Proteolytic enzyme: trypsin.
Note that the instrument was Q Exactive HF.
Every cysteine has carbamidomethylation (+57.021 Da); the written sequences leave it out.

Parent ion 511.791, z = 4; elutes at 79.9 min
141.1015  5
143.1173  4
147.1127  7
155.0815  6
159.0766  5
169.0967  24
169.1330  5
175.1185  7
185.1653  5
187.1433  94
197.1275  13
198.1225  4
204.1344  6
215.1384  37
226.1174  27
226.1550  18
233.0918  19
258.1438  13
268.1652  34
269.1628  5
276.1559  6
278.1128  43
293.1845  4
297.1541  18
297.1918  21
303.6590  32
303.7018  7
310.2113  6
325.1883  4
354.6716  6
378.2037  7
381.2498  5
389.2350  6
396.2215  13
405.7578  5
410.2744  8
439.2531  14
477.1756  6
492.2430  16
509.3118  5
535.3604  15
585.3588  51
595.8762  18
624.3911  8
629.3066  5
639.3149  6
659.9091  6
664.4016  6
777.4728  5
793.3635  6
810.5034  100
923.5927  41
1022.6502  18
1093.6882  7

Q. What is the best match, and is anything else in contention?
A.
1. TIYNFSAGPAVLPKPVLEK	almost certain

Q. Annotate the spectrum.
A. 141.10: PA-CO internal | 147.11: y1 | 155.08: GP internal | 159.08: SA internal | 169.10: PA internal | 187.14: a2 | 197.13: b2-H2O | 215.14: b2 | 226.12: AGP internal | 226.16: PK internal | 258.14: y2-H2O | 268.17: PAV internal | 276.16: y2 | 278.11: YN internal | 293.18: y5++ | 297.15: AGPA internal | 310.21: VLP internal | 325.19: GPAV internal | 378.20: b3 | 381.25: PAVL internal | 389.24: y3 | 405.76: y7++ | 439.25: PVLE internal | 492.24: b4 | 535.36: PKPVL internal | 585.36: y5 | 595.88: y11++ | 624.39: y12++ | 639.31: b5 | 659.91: y13++ | 664.40: PKPVLE internal | 810.50: y7 | 923.59: y8 | 1022.65: y9 | 1093.69: y10

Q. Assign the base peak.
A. Ion y7 is the peak at m/z 810.5034: the last 7 residues (PKPVLEK), charge 1+.

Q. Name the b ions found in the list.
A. b2, b3, b4 and b5.

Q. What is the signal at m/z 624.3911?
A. The ion y12++ gives the peak at m/z 624.3911; it corresponds to the last 12 residues (GPAVLPKPVLEK), charge 2+.

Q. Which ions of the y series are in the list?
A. y1, y2, y3, y5, y7, y8, y9, y10, y11, y12 and y13.